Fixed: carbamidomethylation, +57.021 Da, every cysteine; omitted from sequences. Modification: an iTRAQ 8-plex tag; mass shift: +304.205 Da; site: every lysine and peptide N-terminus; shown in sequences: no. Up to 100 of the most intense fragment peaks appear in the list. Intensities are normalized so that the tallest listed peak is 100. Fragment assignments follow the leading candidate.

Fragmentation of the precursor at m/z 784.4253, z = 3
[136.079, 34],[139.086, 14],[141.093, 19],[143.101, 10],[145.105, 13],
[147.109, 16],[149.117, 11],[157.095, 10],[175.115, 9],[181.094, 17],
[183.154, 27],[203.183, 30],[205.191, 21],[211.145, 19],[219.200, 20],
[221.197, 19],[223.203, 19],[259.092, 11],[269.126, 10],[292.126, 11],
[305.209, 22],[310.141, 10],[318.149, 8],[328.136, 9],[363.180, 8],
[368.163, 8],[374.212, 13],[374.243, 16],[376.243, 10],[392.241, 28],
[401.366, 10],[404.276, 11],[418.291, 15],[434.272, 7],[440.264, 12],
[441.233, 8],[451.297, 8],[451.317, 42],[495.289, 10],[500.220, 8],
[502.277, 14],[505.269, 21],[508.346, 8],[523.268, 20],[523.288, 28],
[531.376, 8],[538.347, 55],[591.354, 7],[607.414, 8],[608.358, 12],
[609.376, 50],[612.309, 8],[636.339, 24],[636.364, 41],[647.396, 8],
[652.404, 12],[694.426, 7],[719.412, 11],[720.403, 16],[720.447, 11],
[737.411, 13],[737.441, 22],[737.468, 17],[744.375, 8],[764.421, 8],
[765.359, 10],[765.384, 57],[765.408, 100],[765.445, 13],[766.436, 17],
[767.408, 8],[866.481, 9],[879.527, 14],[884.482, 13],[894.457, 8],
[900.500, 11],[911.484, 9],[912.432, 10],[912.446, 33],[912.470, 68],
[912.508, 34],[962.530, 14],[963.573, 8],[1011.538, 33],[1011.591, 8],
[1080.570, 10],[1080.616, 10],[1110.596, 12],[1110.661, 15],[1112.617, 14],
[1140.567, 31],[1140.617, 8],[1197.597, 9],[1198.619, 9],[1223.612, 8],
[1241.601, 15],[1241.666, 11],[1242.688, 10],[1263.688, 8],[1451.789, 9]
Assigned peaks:
- 765.408: b4
- 912.470: b5
- 538.347: y2
- 609.376: y3
- 451.317: y1
- 636.364: b3
- 136.079: imm(Y)
- 1011.538: b6
- 1140.567: b7
- 523.288: b2
- 392.241: b1
- 737.441: y4
- 305.209: tag ion
- 505.269: b2-H2O
- 720.403: y10^2+
- 1110.661: y7
- 884.482: a5
- 737.411: a4
- 608.358: a3
- 900.500: y5
- 495.289: a2
- 1451.789: b10
- 1223.612: b8-H2O
- 894.457: b5-H2O
- 441.233: internal ETPL
Putative IDs:
1. SMLEFVETPLYQASK (confidence 99%)
Precursor error: -6.9 ppm
Matched intensity: 41%
Bond coverage: 13 of 14
Protein: SH3 domain-containing protein (NEBL, A0ABI7Y4Q7)
Residues: 348-362

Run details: The sample under study is from Felis catus. The sample: time: 7 days post-infection. Digestion was done with trypsin. The spectra were recorded on TripleTOF 5600.